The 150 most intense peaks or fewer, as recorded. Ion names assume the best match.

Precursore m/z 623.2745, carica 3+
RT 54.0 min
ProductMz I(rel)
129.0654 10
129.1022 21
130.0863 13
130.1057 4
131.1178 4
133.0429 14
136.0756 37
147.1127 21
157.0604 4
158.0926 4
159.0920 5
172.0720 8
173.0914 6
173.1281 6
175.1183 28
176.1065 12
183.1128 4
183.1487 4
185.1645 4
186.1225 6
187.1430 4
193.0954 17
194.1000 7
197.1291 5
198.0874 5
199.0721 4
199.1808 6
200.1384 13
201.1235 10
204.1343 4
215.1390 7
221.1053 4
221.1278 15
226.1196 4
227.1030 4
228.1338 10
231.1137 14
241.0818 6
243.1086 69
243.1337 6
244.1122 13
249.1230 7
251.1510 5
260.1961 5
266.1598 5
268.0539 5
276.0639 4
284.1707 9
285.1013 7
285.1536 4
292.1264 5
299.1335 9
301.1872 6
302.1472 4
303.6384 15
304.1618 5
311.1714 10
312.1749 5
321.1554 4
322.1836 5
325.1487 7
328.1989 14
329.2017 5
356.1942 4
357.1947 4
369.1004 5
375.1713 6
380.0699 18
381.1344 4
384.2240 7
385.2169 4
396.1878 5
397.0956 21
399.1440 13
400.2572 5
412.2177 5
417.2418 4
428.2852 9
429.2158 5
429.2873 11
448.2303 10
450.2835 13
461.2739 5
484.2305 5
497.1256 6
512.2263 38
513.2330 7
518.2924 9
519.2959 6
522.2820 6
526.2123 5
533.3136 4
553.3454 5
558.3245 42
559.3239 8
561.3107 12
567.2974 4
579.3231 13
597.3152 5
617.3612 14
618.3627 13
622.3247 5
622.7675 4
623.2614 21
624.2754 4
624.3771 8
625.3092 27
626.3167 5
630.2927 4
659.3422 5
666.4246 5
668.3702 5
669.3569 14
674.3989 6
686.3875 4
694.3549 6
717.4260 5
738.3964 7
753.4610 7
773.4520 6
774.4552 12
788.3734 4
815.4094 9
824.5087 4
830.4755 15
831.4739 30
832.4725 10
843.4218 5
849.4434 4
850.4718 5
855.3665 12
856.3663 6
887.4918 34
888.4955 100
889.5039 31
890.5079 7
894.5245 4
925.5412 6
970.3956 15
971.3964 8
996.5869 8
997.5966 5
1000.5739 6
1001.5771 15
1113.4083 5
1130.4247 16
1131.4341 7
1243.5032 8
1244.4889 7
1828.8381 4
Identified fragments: no ion series assigned
Candidates: no confident match
Precursor neutral mass: 1866.802 Da

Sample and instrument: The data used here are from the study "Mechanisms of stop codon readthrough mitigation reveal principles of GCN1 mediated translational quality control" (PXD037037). The study's record names Caenorhabditis elegans and Homo sapiens. Enzyme used for proteolysis: trypsin. Instrument: Q Exactive HF, HCD.